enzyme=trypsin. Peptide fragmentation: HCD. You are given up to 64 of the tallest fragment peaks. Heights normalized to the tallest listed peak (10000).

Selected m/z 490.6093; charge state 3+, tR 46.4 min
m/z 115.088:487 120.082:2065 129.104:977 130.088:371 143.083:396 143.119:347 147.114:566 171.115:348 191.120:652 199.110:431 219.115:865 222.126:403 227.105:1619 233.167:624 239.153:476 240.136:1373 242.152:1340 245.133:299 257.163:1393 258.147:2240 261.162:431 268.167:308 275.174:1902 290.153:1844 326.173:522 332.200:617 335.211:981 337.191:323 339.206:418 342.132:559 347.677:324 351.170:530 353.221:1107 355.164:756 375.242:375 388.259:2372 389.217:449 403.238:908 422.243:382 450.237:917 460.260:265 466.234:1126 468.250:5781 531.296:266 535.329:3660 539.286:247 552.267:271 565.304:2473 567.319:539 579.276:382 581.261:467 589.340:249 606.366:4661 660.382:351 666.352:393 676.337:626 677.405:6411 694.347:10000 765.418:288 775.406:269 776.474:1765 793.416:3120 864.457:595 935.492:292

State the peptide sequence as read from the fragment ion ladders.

For the precursor at m/z 490.6093 in charge state 3+, the neutral mass is 1468.806 Da.

For the y series, read from the C-terminus and start from water plus a proton (19.018):
y1 147.114: +128.096 = K
y2 275.174: +128.060 = Q
y3 388.259: +113.085 = L/I
y4 535.329: +147.070 = F
y5 606.366: +71.037 = A
y6 677.405: +71.039 = A
y7 776.474: +99.069 = V
From the last y ion to the intact peptide (MH+): 693.34 = a stretch that the mass alone does not identify

Here is the b series, read from the N-terminus and starting from a proton (1.007):
b 240.136: +239.129 = a stretch that the mass alone does not identify
b 353.221: +113.085 = L/I
b 468.250: +115.029 = D
b 565.304: +97.054 = P
b 694.347: +129.043 = E
b 793.416: +99.069 = V
b 864.457: +71.041 = A
b 935.492: +71.035 = A

Sequence with mass gaps: {239.129}LDPEVAAFLQK. Leu and Ile weigh the same, so both are written L.

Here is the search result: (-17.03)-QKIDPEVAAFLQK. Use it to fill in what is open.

239.129 = (-17.03)-QK (calculated 239.127)
Calculated mass 1468.793 Da; observed 1468.806 Da.

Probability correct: 99%
Interpreted peaks:
mz,ion
115.09,int AA-CO
120.08,immonium F
129.10,y1-H2O
130.09,y1-NH3
143.08,int AA
143.12,int VA-CO
147.11,y1
171.12,int VA
191.12,int AF-CO
199.11,int PE-CO
219.12,int AF
222.13,b2-H2O
227.11,int PE
233.17,int FL-CO
240.14,b2
242.15,int LQ
257.16,y2-H2O
258.15,y2-NH3
261.16,int FL
268.17,y4++
275.17,y2
290.15,int AAF
326.17,int IDP
332.20,int AFL
335.21,b3-H2O
339.21,y6++
342.13,int DPE
347.68,b6++
353.22,b3
388.26,y3
403.24,int AAFL
450.24,b4-H2O
460.26,int AFLQ
468.25,b4
535.33,y4
565.30,b5
589.34,y5-NH3
606.37,y5
660.38,y6-NH3
666.35,a6
676.34,b6-H2O
677.41,y6
694.35,b6
765.42,a7
775.41,b7-H2O
776.47,y7
793.42,b7
864.46,b8
935.49,b9